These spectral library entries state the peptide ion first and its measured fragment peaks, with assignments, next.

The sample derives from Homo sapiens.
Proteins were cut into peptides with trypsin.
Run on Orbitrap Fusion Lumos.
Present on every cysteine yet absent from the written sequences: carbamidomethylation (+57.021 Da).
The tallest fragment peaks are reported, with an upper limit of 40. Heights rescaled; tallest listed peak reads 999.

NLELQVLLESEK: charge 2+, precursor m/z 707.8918
134.244 (119)
135.053 (130)
136.075 (173)
143.083 (123)
147.113 (220) (y1+)
153.735 (158)
177.422 (160)
178.220 (255)
183.112 (232)
200.139 (947) (a2+)
213.959 (150)
228.134 (649) (b2+)
230.077 (282)
245.127 (216)
357.175 (451) (b3+)
370.876 (168)
384.040 (167)
448.219 (999)
492.231 (177) (y4+)
574.499 (199)
574.743 (204)
605.316 (272) (y5+)
660.363 (243)
718.394 (289) (y6+)
817.470 (354) (y7+)
945.523 (350) (y8+)
1001.553 (253)
1058.591 (283) (y9+)
1187.642 (533) (y10+)
1188.630 (231)
Confidence: 0.99

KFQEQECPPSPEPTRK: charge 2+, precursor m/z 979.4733
175.118 (189)
178.213 (255)
195.112 (94) (int(PP))
371.198 (96)
404.220 (99)
501.314 (177) (y4+)
527.281 (285)
528.284 (429)
628.211 (102)
644.299 (160) (b5-NH3+)
699.294 (121)
727.283 (193)
727.406 (210) (y6+)
790.384 (109) (b6+)
805.383 (226)
823.402 (125)
850.460 (111)
880.446 (161)
906.920 (103) (y15-NH3++)
911.497 (200) (y8+)
915.426 (177) (y15++)
915.925 (276) (y15++ isotope)
919.459 (204)
944.445 (93)
945.454 (110)
950.395 (226) (b7+)
961.485 (552)
962.471 (730)
970.959 (291) (parent-NH3++)
1008.543 (999) (y9+)
1168.573 (414) (y10+)
1232.561 (380)
1270.888 (96)
1297.611 (290) (y11+)
1298.597 (94)
1331.638 (154)
1425.654 (272) (y12+)
1480.419 (97)
1554.703 (157) (b13+)
1683.785 (111)
Confidence: 0.99

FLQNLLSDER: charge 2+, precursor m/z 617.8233
120.080 (841) (F immonium)
129.102 (152)
136.075 (156)
147.112 (146)
171.112 (112)
175.118 (230) (y1+)
187.144 (824)
215.138 (170)
233.164 (985) (a2+)
242.149 (165) (int(LQ))
243.109 (154) (int(QN))
244.129 (173)
261.159 (285) (b2+)
284.197 (140)
304.161 (730) (y2+)
339.166 (154)
356.191 (144) (int(LQN))
389.219 (137) (b3+)
419.190 (118) (y3+)
478.744 (237) (y8-H2O++)
503.261 (95) (b4+)
504.319 (129)
506.221 (499) (y4+)
588.363 (157)
716.429 (124)
732.387 (457) (y6+)
749.416 (109)
750.421 (241)
846.431 (999) (y7+)
878.448 (89)
879.466 (217)
920.520 (197)
949.494 (96)
950.500 (248)
956.495 (145)
957.468 (399) (y8-NH3+)
974.489 (911) (y8+)
1001.472 (108)
1021.566 (649)
1120.580 (132)
Confidence: 0.99